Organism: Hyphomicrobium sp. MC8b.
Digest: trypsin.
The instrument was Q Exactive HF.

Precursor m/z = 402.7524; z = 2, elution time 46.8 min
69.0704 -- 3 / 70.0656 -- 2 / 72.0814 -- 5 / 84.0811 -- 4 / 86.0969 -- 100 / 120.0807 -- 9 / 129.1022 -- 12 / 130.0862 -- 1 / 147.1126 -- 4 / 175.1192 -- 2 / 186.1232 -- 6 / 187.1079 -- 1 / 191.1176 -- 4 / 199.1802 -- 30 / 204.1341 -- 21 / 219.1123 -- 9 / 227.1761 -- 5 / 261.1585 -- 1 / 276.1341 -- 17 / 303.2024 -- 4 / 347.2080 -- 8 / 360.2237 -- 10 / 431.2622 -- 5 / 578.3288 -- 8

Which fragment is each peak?
147.1126 -> y1 +K; 204.1341 -> y2 +G; 303.2024 -> y3 +V; 360.2237 -> y4 +G; 431.2622 -> y5 +A; 578.3288 -> y6 +F; 227.1761 -> b2 +II; 129.1022 -> y1-H2O; 130.0862 -> y1-NH3; 186.1232 -> y2-H2O; 187.1079 -> y2-NH3; 199.1802 -> a2; 191.1176 -> int. FA-CO; 219.1123 -> int. FA; 261.1585 -> int. IF; 276.1341 -> int. FAG; 72.0814 -> imm. V; 84.0811 -> imm. K-NH3; 86.0969 -> imm. L/I; 120.0807 -> imm. F

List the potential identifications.
IIFAGVGK, probability 99%

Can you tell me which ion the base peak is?
The peak at m/z 86.0969 belongs to imm. L/I, i.e. the immonium ion of leucine or isoleucine.

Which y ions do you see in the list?
y1, y2, y3, y4, y5 and y6.

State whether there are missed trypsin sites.
The peptide contains none.

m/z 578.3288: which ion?
Ion: y6. m/z: 578.3288. Corresponds to the last 6 residues (FAGVGK), charge 1+.